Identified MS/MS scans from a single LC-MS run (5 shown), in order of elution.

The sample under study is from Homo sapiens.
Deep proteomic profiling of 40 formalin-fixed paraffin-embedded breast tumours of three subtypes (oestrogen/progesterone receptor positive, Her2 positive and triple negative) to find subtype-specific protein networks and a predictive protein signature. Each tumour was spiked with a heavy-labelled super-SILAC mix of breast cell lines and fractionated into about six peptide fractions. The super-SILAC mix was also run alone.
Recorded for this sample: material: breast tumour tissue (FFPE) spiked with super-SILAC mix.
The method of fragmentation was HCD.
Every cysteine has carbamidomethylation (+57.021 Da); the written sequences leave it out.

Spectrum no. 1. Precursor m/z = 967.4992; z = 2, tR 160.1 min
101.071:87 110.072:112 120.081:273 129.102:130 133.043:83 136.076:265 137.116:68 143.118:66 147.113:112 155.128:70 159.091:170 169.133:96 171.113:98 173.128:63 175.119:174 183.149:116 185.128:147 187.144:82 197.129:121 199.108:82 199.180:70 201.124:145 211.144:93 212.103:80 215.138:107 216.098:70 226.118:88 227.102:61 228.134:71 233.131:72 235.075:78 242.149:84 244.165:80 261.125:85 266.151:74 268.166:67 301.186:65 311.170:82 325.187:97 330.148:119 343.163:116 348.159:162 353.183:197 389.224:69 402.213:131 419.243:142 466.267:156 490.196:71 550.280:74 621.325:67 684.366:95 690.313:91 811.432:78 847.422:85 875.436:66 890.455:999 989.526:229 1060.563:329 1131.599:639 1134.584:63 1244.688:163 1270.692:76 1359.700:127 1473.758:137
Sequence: LSM[Oxidation]LNDIAAVPATAMPFR
How sure: confident
Marked peaks: 120.081 F immonium, 143.118 int(AV-CO), 169.133 int(VP-CO), 171.113 int(AV), 173.128 a2, 175.119 y1, 185.128 int(IA), 197.129 int(VP), 201.124 b2, 228.134 int(LN), 233.131 int(M[Oxidation]L-CO), 235.075 int(SM[Oxidation]), 242.149 int(AAV), 261.125 int(M[Oxidation]L), 268.166 int(AVP), 330.148 b3-H2O, 343.163 int(LND), 348.159 b3, 402.213 y3-NH3, 419.243 y3, 490.196 int(M[Oxidation]LND), 550.280 y4, 621.325 y5, 690.313 b6, 890.455 y8, 989.526 y9, 1060.563 y10, 1131.599 y11, 1244.688 y12, 1359.700 y13, 1473.758 y14

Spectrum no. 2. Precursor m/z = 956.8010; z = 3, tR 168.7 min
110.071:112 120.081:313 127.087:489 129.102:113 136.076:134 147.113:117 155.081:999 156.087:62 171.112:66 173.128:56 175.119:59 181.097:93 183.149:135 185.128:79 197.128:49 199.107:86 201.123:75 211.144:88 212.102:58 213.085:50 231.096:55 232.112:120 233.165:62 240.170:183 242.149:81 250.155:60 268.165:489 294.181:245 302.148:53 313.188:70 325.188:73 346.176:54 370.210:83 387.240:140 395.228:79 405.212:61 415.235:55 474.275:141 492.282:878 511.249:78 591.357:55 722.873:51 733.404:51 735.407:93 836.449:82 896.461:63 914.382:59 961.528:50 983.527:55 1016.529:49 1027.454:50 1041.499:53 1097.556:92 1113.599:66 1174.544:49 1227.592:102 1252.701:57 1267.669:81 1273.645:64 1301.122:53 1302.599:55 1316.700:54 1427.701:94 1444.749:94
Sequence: GPLFGDTVTSSEHLCGINFTGSVPTFK
How sure: confident
Marked peaks: 110.071 H immonium, 120.081 F immonium, 127.087 a2, 129.102 y1-H2O, 147.113 y1, 155.081 b2, 171.112 int(GI), 173.128 int(TV-CO), 181.097 int(PT-H2O), 183.149 int(PL-CO), 197.128 int(VP), 199.107 int(PT), 201.123 int(TV), 211.144 int(PL), 240.170 a3, 250.155 b3-H2O, 268.165 b3, 294.181 y2, 346.176 int(PTF), 387.240 a4, 395.228 y3, 415.235 b4, 474.275 y4-H2O, 492.282 y4, 591.357 y5, 735.407 y7, 836.449 y8, 983.527 y9, 1041.499 y19(2+), 1097.556 y10, 1227.592 y23(2+), 1267.669 y12, 1301.122 y24(2+), 1427.701 y13

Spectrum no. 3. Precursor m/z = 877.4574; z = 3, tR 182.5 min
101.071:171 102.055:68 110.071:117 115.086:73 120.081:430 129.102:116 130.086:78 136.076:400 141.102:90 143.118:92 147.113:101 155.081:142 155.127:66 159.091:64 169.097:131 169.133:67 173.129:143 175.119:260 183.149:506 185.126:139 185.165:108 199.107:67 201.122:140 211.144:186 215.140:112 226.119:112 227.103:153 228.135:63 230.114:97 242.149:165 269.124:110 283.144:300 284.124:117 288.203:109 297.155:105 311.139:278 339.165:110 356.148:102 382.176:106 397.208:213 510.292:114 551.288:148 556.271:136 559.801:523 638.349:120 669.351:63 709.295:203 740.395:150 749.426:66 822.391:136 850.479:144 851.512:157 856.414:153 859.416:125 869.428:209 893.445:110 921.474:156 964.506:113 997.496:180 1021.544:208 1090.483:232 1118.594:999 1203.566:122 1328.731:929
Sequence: FYAPAAGGPEELVPIPGNTNYAILR
How sure: confident
Marked peaks: 102.055 E immonium, 120.081 F immonium, 136.076 Y immonium, 141.102 int(AP-CO), 155.081 int(GP), 169.097 int(AP), 175.119 y1, 183.149 int(PI-CO), 185.126 int(AI), 199.107 int(PE-CO), 211.144 int(PI), 227.103 int(PE), 269.124 int(PGN), 283.144 a2, 284.124 int(GPE), 288.203 y2, 297.155 int(PAAG), 311.139 b2, 356.148 int(PEE), 382.176 b3, 551.288 y10-NH3(2+), 559.801 y10(2+), 749.426 y6, 850.479 y7, 1021.544 y9, 1090.483 b11, 1118.594 y10, 1203.566 b12, 1328.731 y12

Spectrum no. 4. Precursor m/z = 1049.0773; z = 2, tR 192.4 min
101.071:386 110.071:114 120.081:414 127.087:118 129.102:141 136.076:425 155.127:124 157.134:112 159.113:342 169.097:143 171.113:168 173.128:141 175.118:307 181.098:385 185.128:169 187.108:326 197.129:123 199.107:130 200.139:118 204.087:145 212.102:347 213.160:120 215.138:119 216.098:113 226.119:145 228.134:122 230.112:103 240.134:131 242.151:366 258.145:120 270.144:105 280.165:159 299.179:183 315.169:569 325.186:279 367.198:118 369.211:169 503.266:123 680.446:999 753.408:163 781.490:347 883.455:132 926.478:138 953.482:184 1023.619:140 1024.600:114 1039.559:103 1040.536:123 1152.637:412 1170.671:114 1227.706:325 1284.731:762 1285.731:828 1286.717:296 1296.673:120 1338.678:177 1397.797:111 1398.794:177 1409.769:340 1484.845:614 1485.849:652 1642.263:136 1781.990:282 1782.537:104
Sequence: SVQPTVSLGGFEITPPVVLR picked at isotope +1
How sure: fairly confident
Marked peaks: 101.071 Q immonium, 120.081 F immonium, 159.113 a2, 169.097 b2-H2O, 175.118 y1, 187.108 b2, 228.134 int(LGG), 240.134 int(SLG-H2O), 258.145 int(SLG), 315.169 b3, 325.186 int(VQP), 680.446 y6, 781.490 y7, 926.478 b10, 1023.619 y9, 1170.671 y10, 1227.706 y11, 1284.731 y12, 1285.731 y12+i, 1397.797 y13, 1398.794 y13+i, 1484.845 y14, 1485.849 y14+i, 1781.990 y17

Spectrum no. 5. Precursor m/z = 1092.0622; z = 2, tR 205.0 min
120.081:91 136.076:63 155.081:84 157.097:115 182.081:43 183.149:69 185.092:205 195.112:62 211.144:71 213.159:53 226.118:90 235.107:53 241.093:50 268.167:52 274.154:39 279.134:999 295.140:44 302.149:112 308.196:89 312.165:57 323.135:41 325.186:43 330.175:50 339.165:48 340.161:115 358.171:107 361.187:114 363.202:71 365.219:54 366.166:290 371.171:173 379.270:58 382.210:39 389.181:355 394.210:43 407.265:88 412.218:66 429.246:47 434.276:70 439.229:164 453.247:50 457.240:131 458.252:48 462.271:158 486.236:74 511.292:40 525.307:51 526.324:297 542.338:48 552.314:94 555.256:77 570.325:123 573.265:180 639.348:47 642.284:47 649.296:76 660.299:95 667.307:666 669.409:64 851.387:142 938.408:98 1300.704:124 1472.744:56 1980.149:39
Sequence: GGGSVVIVSSIAAFSPSPGFSPY
How sure: fairly confident
Marked peaks: 120.081 F immonium, 136.076 Y immonium, 155.081 int(PG), 157.097 int(SP-CO), 182.081 y1, 185.092 int(SP), 213.159 int(VI), 235.107 int(FS), 241.093 b4-H2O, 279.134 y2, 302.149 int(PGF), 330.175 a5, 339.165 int(PSPG), 340.161 b5-H2O, 358.171 b5, 366.166 y3, 389.181 int(SPGF), 429.246 a6, 439.229 b6-H2O, 457.240 b6, 486.236 int(PSPGF), 552.314 b7-H2O, 570.325 b7, 573.265 int(PSPGFS), 649.296 y6-H2O, 667.307 y6, 851.387 y8